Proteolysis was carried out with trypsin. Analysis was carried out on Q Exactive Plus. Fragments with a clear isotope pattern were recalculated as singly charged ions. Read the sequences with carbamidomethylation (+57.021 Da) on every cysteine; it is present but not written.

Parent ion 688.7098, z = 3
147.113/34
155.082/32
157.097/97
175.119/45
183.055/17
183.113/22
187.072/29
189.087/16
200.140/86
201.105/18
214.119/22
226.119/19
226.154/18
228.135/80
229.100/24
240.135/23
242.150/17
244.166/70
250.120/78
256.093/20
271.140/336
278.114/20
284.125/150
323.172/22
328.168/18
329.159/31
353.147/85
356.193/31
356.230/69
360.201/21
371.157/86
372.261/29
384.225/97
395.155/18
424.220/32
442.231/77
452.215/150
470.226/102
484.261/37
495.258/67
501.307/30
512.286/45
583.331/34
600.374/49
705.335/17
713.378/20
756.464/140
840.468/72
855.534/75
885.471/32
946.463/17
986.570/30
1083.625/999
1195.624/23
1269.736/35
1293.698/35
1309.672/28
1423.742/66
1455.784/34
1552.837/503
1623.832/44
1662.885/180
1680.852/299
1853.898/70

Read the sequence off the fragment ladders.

Charge 3+ and m/z 688.7098 put the neutral mass of the precursor at 2063.108 Da.

y ladder (C-terminus first), start = water + proton (19.018):
y1 147.113: +128.095 = K
y2 244.166: +97.053 = P
y3 372.261: +128.095 = K
y4 501.307: +129.046 = E
y5 600.374: +99.067 = V
y ion 756.464: +156.090 = possibly R, or G + V (order not shown)
y ion 855.534: +99.070 = V
y ion 986.570: +131.036 = M
y ion 1083.625: +97.055 = P
y ion 1269.736: +186.111 = possibly S + V (order not shown)
y ion 1455.784: +186.048 = possibly A + D, or E + G (order not shown)
y ion 1552.837: +97.053 = P
Final y -> MH+: 511.28 = an unread stretch

b-ion ladder, read starting at the N-terminus, from a single proton (1.007):
b ion 157.097: +156.090 = possibly R, or G + V (order not shown)
b ion 271.140: +114.043 = N
b ion 384.225: +113.085 = L/I
b ion 512.286: +128.061 = Q

Reading, N- to C-terminus: [156.090 Da]NLQP[186.048 Da][186.111 Da]PMV[156.090 Da]VEKPK (unresolved stretches are given as masses). L is written for L/I.

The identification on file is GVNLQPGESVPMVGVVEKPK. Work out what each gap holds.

156.090 Da is GV, whose residues add up to 156.090.
186.048 Da is GE, whose residues add up to 186.064.
186.111 Da is SV, whose residues add up to 186.100.
156.090 Da is GV, whose residues add up to 156.090.
Calculated mass 2063.109 Da; observed 2063.108 Da.

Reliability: 0.99
Interpreted peaks:
147.11: y1
155.08: int. PG
157.10: b2
187.07: int. GE
200.14: int. NL-CO
201.11: int. PM-CO
214.12: int. VN
226.12: int. QP
226.15: y2-H2O
228.14: int. NL
229.10: int. PM
242.15: y4-H2O²⁺
244.17: y2
271.14: b3
284.13: int. PGE
328.17: int. VPM
356.19: int. NLQ
356.23: a4
371.16: int. PGES
372.26: y3
384.23: b4
470.23: int. PGESV
484.26: int. PMVGV
495.26: b5-NH3
501.31: y4
512.29: b5
583.33: y11-NH3²⁺
600.37: y5
756.46: y7
855.53: y8
986.57: y9
1083.63: y10
1269.74: y12
1455.78: y14
1552.84: y15
1662.89: y16-H2O